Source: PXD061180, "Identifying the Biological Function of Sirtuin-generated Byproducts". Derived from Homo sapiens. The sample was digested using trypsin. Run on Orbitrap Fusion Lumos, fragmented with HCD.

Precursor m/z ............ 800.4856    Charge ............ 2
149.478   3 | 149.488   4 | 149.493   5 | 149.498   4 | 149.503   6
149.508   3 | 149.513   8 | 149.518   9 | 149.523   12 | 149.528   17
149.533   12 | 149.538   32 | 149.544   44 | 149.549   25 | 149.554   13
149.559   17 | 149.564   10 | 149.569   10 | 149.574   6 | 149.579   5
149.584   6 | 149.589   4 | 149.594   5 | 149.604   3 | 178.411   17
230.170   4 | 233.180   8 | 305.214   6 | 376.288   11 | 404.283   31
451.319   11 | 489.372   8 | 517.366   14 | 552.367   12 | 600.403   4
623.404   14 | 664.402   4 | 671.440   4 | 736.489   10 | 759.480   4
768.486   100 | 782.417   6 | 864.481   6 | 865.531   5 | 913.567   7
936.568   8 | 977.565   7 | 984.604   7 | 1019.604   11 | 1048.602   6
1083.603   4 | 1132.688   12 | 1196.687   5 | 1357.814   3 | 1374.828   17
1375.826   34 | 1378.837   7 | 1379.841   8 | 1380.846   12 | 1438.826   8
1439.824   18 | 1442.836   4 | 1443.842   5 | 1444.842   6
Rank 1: (tmtpro)-VIM(ox)AELATK(tmtpro) [almost certain, 99%]
Modified residues: a TMTpro tag on the N-terminus, oxidation on M3 and a TMTpro tag on K9; Formula: C59[13C]14H128N12[15N]4O20S; Matched intensity: 42%; Backbone bonds with an ion: 8 of 8; Species: Homo sapiens; Precursor neutral mass: 1598.957 Da
Ion assignments: 305.21 cleaved tag, 376.29 a1, 404.28 b1, 451.32 y1, 489.37 a2, 517.37 b2, 552.37 y2, 600.40 b3-CH4SO, 623.40 y3, 664.40 b3, 671.44 b4-CH4SO, 736.49 y4, 768.49 prec-CH4SO^2+, 864.48 b5, 865.53 y5, 913.57 b6-CH4SO, 936.57 y6, 977.57 b6, 984.60 b7-CH4SO, 1019.60 y7-CH4SO, 1048.60 b7, 1083.60 y7, 1132.69 y8-CH4SO, 1196.69 y8